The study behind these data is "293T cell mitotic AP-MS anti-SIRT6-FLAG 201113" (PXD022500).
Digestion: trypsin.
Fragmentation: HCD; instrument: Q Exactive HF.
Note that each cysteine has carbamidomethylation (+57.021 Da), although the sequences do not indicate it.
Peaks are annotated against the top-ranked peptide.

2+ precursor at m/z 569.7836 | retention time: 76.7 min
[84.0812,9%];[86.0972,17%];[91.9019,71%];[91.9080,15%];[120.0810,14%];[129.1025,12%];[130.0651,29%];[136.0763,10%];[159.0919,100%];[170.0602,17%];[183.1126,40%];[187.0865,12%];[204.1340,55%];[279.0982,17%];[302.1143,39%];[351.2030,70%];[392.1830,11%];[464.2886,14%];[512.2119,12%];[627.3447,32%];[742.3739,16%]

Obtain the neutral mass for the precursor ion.
A neutral mass of 1137.553 Da follows from (m/z − 1.00728) × 2.

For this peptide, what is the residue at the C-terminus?
Lysine, i.e. K.

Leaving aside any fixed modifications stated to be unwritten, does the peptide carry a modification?
Yes, it has cyclisation to pyroglutamate on the N-terminus.

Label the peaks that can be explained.
204.1340	y2+ +GK
351.2030	y3+ +F
464.2886	y4+ +L
627.3447	y5+ +Y
742.3739	y6+ +D
512.2119	b4+
129.1025	y1-H2O+
183.1126	a2+
279.0982	int. DY
302.1143	int. WD
392.1830	int. DYL
84.0812	K-NH3 immonium
86.0972	L/I immonium
120.0810	F immonium
136.0763	Y immonium
159.0919	W immonium

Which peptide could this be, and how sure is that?
[-17.0265]-QVWDYLFGK (confidence 0.99)

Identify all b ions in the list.
b4.

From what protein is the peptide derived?
Actin-related protein 6 (ACTR6, Q9GZN1), residues 73 to 81.

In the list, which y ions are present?
y2, y3, y4, y5 and y6.